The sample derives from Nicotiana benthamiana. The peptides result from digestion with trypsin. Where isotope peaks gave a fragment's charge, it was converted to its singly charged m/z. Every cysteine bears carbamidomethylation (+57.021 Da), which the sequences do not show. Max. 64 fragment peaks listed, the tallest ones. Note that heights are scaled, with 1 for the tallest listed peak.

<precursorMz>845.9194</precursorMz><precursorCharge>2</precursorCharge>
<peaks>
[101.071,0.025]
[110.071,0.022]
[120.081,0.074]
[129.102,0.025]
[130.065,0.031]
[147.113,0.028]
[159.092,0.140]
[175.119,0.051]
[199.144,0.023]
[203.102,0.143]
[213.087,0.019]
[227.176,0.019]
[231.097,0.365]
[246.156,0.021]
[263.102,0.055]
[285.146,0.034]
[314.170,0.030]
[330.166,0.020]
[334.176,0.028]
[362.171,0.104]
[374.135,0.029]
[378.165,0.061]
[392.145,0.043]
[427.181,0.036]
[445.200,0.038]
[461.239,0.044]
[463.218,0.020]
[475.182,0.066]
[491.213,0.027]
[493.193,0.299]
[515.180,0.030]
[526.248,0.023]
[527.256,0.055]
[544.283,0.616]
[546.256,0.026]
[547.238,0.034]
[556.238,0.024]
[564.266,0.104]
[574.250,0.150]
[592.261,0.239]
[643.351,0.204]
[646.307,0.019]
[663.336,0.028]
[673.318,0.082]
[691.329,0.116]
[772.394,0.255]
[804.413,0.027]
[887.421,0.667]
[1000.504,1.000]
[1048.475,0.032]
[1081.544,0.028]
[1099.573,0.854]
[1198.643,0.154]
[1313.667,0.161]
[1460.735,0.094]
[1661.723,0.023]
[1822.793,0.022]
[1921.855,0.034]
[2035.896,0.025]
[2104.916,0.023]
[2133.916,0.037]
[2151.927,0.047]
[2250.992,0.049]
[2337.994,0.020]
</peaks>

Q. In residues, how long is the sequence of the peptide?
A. The peptide has 15 residues.

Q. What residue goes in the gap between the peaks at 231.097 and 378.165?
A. Between the peaks lies a gap of 147.068, matching phenylalanine (F), for which the residue mass is 147.068.

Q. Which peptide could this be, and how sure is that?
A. TEFDVVIDEVPSNAR (confidence 99%)

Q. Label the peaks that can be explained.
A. y9+ (1000.504) | y10+ (1099.573) | y8+ (887.421) | y5+ (544.283) | b2+ (231.097) | b4+ (493.193) | y7+ (772.394) | b5+ (592.261) | y6+ (643.351) | y12+ (1313.667) | y11+ (1198.643) | b5-H2O+ (574.250) | a2+ (203.102) | b6+ (691.329) | int. FDV (362.171) | a5+ (564.266) | y13+ (1460.735) | b6-H2O+ (673.318) | immonium F (120.081) | b4-H2O+ (475.182) | b3+ (378.165) | int. FD (263.102) | y5-NH3+ (527.256) | y1+ (175.119) | int. FDVV (461.239) | int. EFD (392.145) | b9+ (1048.475) | int. DVV (314.170) | int. EFD-H2O (374.135) | a6+ (663.336) | int. EFDV (491.213) | b7+ (804.413) | int. VV (199.144) | y2+ (246.156) | b2-H2O+ (213.087)

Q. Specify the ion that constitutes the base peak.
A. For m/z 1000.504, the assignment is y9+: the last 9 residues (IDEVPSNAR), charge 1+.